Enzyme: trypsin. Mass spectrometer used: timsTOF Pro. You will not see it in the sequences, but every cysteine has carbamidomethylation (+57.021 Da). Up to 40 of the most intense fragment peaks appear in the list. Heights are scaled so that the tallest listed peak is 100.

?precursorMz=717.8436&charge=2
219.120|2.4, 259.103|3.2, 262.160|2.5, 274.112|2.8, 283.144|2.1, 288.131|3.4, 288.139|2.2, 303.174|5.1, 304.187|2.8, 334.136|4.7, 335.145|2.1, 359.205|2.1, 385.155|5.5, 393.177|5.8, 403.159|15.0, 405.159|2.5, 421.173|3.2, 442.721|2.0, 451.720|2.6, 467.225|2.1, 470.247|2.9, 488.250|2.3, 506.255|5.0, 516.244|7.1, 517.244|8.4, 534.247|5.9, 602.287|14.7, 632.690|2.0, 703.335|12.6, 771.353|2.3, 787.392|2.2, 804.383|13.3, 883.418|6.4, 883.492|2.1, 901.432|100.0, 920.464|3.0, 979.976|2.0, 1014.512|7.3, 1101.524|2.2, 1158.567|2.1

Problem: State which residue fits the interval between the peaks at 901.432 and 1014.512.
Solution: Taking the difference yields 113.080, in agreement with leucine or isoleucine (L/I), residue mass 113.084.

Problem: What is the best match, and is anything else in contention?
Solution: EFGSLPTTPSDQR - high, 99%

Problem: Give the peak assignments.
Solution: y2 at 303.174, y5 at 602.287, y6 at 703.335, y7 at 804.383, y8 at 901.432, y9 at 1014.512, y11 at 1158.567, b3 at 334.136, b4 at 421.173, b5 at 534.247, y8-H2O at 883.418, b2-H2O at 259.103, b4-H2O at 403.159, b5-H2O at 516.244, a4 at 393.177, a5 at 506.255

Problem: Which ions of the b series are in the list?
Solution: b3, b4 and b5.